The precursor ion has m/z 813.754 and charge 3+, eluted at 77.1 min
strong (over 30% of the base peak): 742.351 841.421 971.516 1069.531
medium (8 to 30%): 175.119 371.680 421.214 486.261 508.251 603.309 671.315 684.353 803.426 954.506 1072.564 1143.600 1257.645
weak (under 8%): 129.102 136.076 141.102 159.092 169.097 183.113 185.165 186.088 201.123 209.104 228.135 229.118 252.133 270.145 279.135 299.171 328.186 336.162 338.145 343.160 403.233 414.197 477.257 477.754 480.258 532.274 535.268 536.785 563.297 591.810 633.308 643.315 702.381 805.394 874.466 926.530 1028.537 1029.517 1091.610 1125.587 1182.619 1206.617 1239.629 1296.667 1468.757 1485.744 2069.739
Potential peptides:
- HAEGIYAVIDINATPATVAELDR [very high]
Explained intensity: 95% | Bonds covered: 19 of 22 | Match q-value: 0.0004 | Neutral mass: 2438.240 Da | Order not fixed by the main ion series: H1-A2, G4-I5, L21-D22
Matched peaks:
175.119  y1
403.233  y3
532.274  y4
603.309  y5
702.381  y6
803.426  y7
874.466  y8
971.516  y9
486.261  y9(2+)
1072.564  y10
536.785  y10(2+)
1143.600  y11
1257.645  y12
1485.744  y14
209.104  b2
338.145  b3
508.251  b5
671.315  b6
336.162  b6(2+)
742.351  b7
371.680  b7(2+)
841.421  b8
421.214  b8(2+)
954.506  b9
477.754  b9(2+)
1069.531  b10
535.268  b10(2+)
1182.619  b11
591.810  b11(2+)
1296.667  b12
684.353  b13(2+)
1468.757  b14
477.257  y9-H2O(2+)
1125.587  y11-H2O
563.297  y11-H2O(2+)
1239.629  y12-H2O
480.258  a5
643.315  a6
141.102  int. PA-CO
169.097  int. PA
183.113  int. TV-H2O
186.088  int. NA
201.123  int. TV
228.135  int. IN
229.118  int. ID
252.133  int. ATP-H2O
270.145  int. ATP
299.171  int. INA
328.186  int. VID
343.160  int. DIN
414.197  int. DINA
136.076  imm(Y)

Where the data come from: Enzymatic digestion was performed using trypsin. Peptides were fragmented with HCD and the spectra were recorded on Q Exactive.